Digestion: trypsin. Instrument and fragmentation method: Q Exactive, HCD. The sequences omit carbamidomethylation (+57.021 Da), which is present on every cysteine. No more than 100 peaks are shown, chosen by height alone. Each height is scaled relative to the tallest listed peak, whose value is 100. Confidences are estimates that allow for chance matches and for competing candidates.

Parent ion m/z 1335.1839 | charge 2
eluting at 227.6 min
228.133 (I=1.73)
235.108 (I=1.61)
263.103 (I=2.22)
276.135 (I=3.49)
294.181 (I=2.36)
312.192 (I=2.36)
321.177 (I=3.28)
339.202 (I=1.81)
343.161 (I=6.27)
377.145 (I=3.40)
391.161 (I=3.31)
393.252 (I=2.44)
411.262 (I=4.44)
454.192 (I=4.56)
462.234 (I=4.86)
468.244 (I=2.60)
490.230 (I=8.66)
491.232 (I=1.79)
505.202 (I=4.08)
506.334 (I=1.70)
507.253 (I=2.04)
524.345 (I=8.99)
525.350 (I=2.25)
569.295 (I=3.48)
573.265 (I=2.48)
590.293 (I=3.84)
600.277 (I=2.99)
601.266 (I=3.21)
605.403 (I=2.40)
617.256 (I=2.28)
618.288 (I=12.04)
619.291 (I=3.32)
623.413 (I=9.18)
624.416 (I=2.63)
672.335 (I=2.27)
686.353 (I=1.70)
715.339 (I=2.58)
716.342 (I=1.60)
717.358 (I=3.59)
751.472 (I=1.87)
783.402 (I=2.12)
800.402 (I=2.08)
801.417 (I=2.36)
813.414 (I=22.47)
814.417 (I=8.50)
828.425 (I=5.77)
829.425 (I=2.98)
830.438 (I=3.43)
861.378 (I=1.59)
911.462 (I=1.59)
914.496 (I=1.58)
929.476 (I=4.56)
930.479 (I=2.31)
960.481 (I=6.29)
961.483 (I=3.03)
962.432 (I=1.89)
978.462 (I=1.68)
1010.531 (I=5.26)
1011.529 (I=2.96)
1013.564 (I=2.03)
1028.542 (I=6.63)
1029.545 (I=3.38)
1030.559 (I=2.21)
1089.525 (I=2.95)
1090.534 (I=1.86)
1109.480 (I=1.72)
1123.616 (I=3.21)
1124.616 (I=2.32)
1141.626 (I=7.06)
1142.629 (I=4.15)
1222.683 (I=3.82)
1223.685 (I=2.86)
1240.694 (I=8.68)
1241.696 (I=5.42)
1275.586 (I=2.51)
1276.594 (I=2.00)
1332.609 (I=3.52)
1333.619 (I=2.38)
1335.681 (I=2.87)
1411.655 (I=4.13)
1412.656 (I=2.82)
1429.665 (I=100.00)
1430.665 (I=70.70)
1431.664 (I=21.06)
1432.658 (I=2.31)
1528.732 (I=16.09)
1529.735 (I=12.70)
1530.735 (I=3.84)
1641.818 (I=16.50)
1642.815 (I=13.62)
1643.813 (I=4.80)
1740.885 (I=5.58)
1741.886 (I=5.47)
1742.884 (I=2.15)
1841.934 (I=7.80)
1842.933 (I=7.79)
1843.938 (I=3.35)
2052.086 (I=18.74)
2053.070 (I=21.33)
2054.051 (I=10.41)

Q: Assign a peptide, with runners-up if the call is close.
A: GGIDFQPITVLVPGGEEFPFTFSSK
Match confidence: 99%

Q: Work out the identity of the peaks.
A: 228.133 = b3+ | 235.108 = FS internal | 263.103 = DF internal | 276.135 = FQ internal | 294.181 = PIT-H2O internal | 312.192 = PIT internal | 321.177 = y3+ | 339.202 = QPI internal | 343.161 = b4+ | 391.161 = DFQ internal | 411.262 = PITV internal | 462.234 = a5+ | 468.244 = y4+ | 490.230 = b5+ | 491.232 = b5+ M+1 | 524.345 = PITVL internal | 525.350 = PITVL internal M+1 | 569.295 = y5+ | 590.293 = a6+ | 600.277 = b6-H2O+ | 601.266 = b6-NH3+ | 617.256 = PGGEEF internal | 618.288 = b6+ | 619.291 = b6+ M+1 | 623.413 = PITVLV internal | 624.416 = PITVLV internal M+1 | 715.339 = b7+ | 716.342 = b7+ M+1 | 813.414 = y7+ | 814.417 = y7+ M+1 | 828.425 = b8+ | 829.425 = b8+ M+1 | 911.462 = b9-H2O+ | 929.476 = b9+ | 930.479 = b9+ M+1 | 960.481 = y8+ | 961.483 = y8+ M+1 | 1010.531 = b10-H2O+ | 1011.529 = b10-H2O+ M+1 | 1028.542 = b10+ | 1029.545 = b10+ M+1 | 1089.525 = y9+ | 1090.534 = y9+ M+1 | 1123.616 = b11-H2O+ | 1124.616 = b11-H2O+ M+1 | 1141.626 = b11+ | 1142.629 = b11+ M+1 | 1222.683 = b12-H2O+ | 1223.685 = b12-H2O+ M+1 | 1240.694 = b12+ | 1241.696 = b12+ M+1 | 1275.586 = y11+ | 1276.594 = y11+ M+1 | 1332.609 = y12+ | 1333.619 = y12+ M+1 | 1411.655 = y13-H2O+ | 1412.656 = y13-H2O+ M+1 | 1429.665 = y13+ | 1430.665 = y13+ M+1 | 1431.664 = y13+ M+2 | 1432.658 = y13+ M+3 | 1528.732 = y14+ | 1529.735 = y14+ M+1 | 1530.735 = y14+ M+2 | 1641.818 = y15+ | 1642.815 = y15+ M+1 | 1643.813 = y15+ M+2 | 1740.885 = y16+ | 1741.886 = y16+ M+1 | 1742.884 = y16+ M+2 | 1841.934 = y17+ | 1842.933 = y17+ M+1 | 1843.938 = y17+ M+2 | 2052.086 = y19+

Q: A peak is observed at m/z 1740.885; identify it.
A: m/z 1740.885 corresponds to y16+, i.e. the last 16 residues (VLVPGGEEFPFTFSSK), charge 1+.

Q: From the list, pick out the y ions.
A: y3, y4, y5, y7, y8, y9, y11, y12, y13, y14, y15, y16, y17 and y19.

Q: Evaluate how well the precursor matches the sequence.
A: The mass error is +4.0 ppm, as the calculated m/z is 1335.1785.